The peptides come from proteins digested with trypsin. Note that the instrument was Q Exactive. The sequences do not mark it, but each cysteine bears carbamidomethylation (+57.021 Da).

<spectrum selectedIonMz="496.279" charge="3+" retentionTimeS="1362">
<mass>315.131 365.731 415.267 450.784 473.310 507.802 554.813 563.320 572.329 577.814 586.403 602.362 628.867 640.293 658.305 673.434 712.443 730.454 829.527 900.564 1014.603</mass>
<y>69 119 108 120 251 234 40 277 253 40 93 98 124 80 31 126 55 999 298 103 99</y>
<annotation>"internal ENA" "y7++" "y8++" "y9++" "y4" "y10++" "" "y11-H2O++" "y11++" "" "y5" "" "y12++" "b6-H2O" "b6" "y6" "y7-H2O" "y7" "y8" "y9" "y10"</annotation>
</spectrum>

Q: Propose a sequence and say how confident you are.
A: ETLENAVGSIGIRK
Chance of being right: 0.99
Could also be: none

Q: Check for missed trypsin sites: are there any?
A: The missed-cleavage count is 1, with no cut after R13.

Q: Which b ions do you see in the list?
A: b6.

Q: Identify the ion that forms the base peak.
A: Ion y7 is the peak at m/z 730.454: the last 7 residues (GSIGIRK), charge 1+.

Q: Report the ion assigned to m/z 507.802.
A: That peak, m/z 507.802, is y10++: the last 10 residues (NAVGSIGIRK), charge 2+.